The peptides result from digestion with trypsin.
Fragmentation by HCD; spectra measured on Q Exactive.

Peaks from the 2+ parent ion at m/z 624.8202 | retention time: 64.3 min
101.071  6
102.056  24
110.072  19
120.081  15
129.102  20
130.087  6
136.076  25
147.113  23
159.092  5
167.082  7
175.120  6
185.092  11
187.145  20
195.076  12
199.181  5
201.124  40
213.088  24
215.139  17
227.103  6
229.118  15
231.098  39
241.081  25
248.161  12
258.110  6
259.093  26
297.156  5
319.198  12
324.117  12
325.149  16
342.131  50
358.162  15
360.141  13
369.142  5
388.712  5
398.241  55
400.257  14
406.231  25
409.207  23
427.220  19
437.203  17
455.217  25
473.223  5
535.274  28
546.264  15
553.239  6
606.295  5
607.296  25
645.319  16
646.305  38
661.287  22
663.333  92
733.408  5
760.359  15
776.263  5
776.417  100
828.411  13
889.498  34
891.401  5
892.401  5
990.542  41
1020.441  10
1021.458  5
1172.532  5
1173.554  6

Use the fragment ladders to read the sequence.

The precursor is at m/z 624.8202, its charge is 2+, and its neutral mass is 1247.626 Da.

y-ion series, C-terminus onward, starting at 19.018 (water plus a proton):
y1 147.113: +128.095 = K
y2 248.161: +101.048 = T
y3 319.198: +71.037 = A
y4 406.231: +87.033 = S
y5 535.274: +129.043 = E
y6 663.333: +128.059 = Q
y7 776.417: +113.084 = L/I
y8 889.498: +113.081 = L/I
y9 990.542: +101.044 = T
Spacing between the final y ion and MH+: 258.09 = perhaps E + E

b series | from N-terminus | start H+ (1.007):
b2 259.093: +258.086 = perhaps E + E
b3 360.141: +101.048 = T
b4 473.223: +113.082 = L/I

What the steps support is <258.086>TLLQESATK; they leave the rest open. Leu and Ile weigh the same, so both are written L.

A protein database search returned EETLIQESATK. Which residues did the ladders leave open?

258.086 = EE (calculated 258.085)
The whole peptide comes to 1247.625 Da, against 1247.626 measured.

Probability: 95%
Peak identities:
| m/z | ion |
|---|---|
| 101.071 | imm Q |
| 102.056 | a1 |
| 129.102 | y1-H2O |
| 130.087 | y1-NH3 |
| 147.113 | y1 |
| 187.145 | TL-CO internal |
| 215.139 | TL internal |
| 231.098 | a2 |
| 241.081 | b2-H2O |
| 248.161 | y2 |
| 258.110 | QE internal |
| 259.093 | b2 |
| 319.198 | y3 |
| 342.131 | b3-H2O |
| 360.141 | b3 |
| 388.712 | y7²⁺ |
| 406.231 | y4 |
| 455.217 | b4-H2O |
| 473.223 | b4 |
| 535.274 | y5 |
| 645.319 | y6-H2O |
| 646.305 | y6-NH3 |
| 663.333 | y6 |
| 776.417 | y7 |
| 889.498 | y8 |
| 990.542 | y9 |